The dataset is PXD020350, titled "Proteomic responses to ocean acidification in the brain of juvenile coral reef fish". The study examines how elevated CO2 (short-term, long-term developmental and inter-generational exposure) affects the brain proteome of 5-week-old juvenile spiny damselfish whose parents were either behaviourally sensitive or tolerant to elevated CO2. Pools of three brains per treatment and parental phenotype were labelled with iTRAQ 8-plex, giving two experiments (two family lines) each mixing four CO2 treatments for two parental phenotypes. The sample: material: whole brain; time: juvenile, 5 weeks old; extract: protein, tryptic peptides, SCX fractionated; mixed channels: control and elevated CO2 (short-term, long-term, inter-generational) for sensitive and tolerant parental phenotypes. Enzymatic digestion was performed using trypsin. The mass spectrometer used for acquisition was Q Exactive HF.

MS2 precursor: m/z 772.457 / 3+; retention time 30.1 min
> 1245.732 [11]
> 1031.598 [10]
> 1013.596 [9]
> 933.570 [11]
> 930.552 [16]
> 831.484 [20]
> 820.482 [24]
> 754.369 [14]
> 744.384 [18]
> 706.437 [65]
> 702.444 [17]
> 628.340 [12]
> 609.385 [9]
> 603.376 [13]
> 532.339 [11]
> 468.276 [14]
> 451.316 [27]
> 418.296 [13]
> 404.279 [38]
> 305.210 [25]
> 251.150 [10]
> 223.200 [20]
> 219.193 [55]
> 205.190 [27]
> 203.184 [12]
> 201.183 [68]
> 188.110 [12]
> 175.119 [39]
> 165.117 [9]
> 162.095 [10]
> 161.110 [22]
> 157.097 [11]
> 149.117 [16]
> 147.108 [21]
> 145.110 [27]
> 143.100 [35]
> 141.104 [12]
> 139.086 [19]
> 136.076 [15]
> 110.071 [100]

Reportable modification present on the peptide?
Yes. Present: an iTRAQ 8-plex tag on the N-terminus and an iTRAQ 8-plex tag on K16.

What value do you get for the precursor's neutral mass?
(m/z − 1.00728) × 3 = 2314.349 Da.

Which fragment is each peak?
{"451.32": "y1 +K[iTRAQ8plex]", "609.39": "y3 +GT", "706.44": "y4 +P", "820.48": "y5 +N", "933.57": "y6 +L", "404.28": "b1 +[iTRAQ8plex]-V", "532.34": "b2 +Q", "603.38": "b3 +A", "702.44": "b4 +V", "831.48": "b5 +E", "930.55": "b6 +V", "1031.60": "b7 +T", "1245.73": "b9 +IT", "1013.60": "b7-H2O", "251.15": "internal HL", "110.07": "Imm-H", "305.21": "tag ion"}

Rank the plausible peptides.
[iTRAQ8plex]-VQAVEVTITHLNPGTK[iTRAQ8plex] (0.99)